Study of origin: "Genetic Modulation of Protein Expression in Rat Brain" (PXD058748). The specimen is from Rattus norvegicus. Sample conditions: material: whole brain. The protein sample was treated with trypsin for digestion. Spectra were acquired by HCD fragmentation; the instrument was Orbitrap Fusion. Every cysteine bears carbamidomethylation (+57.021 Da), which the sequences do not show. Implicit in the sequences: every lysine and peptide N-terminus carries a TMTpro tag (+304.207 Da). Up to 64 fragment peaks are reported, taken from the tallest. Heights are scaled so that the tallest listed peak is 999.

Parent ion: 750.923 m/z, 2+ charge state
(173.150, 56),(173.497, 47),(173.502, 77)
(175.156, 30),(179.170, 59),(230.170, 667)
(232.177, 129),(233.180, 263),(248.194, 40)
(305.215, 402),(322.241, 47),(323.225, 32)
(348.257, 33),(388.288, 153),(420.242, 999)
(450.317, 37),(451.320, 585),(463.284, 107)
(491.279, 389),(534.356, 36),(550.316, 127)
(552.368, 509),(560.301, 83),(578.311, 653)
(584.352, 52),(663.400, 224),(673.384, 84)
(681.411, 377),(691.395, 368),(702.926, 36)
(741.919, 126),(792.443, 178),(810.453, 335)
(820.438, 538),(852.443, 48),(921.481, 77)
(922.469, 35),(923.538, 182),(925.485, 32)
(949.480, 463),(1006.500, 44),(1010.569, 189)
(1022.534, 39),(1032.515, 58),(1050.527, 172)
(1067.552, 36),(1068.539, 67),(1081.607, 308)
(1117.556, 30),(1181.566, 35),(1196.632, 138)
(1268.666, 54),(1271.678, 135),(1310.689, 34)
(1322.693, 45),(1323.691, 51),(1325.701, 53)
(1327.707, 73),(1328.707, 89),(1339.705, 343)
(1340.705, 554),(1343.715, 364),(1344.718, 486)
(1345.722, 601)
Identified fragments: b(1) = 420.24, b(3) = 578.31, y(1) = 451.32, b(5) = 820.44, y(2) = 552.37, b(6) = 949.48, cleaved tag = 305.22, b(2) = 491.28, y(3) = 681.41, b(4) = 691.40, y(4) = 810.45, y(7) = 1081.61, y(3)-H2O = 663.40, y(6) = 1010.57, y(5) = 923.54, y(4)-H2O = 792.44, b(7) = 1050.53, a(3) = 550.32, p-H2O²⁺ = 741.92, a(2) = 463.28, b(4)-H2O = 673.38, b(3)-H2O = 560.30, a(6) = 921.48, b(7)-H2O = 1032.52, a(7) = 1022.53, y(2)-H2O = 534.36
First choice: DASLEETK
Certainty: near certain, 99%
Alternatives: nothing close
PTMs: only the fixed ones
Elemental formula: C52[13C]14H111N11[15N]4O23
Explained intensity: 60%